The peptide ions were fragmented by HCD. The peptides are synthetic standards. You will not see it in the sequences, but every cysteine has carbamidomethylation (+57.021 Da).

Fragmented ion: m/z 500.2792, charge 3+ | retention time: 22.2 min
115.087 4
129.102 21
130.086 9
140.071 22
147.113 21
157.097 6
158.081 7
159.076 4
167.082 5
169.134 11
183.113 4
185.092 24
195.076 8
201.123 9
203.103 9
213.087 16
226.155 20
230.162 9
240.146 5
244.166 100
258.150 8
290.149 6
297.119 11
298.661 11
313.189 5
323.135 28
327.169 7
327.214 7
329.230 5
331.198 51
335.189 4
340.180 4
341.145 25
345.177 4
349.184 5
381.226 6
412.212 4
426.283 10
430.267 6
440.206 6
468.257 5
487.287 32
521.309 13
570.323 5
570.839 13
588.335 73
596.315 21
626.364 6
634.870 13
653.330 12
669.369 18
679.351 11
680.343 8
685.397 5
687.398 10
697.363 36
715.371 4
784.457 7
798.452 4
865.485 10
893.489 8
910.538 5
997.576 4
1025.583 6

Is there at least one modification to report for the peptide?
Negative.

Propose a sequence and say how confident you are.
ETQVRTPVTGVSPK
Confidence in the match: 99%

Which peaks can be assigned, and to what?
* 129.10 = y1-H2O
* 130.09 = y1-NH3
* 147.11 = y1
* 157.10 = y3-H2O^2
* 159.08 = TG internal
* 167.08 = SP-H2O internal
* 183.11 = VT-H2O internal
* 185.09 = SP internal
* 201.12 = VT internal
* 203.10 = a2
* 213.09 = b2-H2O
* 226.16 = y2-H2O
* 244.17 = y2
* 298.66 = b5-H2O^2
* 313.19 = y3-H2O
* 331.20 = y3
* 341.15 = b3-H2O
* 345.18 = TGVS internal
* 349.18 = b6-H2O^2
* 430.27 = y4
* 487.29 = y5
* 521.31 = y10^2
* 570.32 = y6-H2O
* 570.84 = y11^2
* 588.34 = y6
* 596.32 = b5-H2O
* 634.87 = y12^2
* 685.40 = y13^2
* 687.40 = y7
* 697.36 = b6-H2O
* 715.37 = b6
* 784.46 = y8
* 893.49 = b8-H2O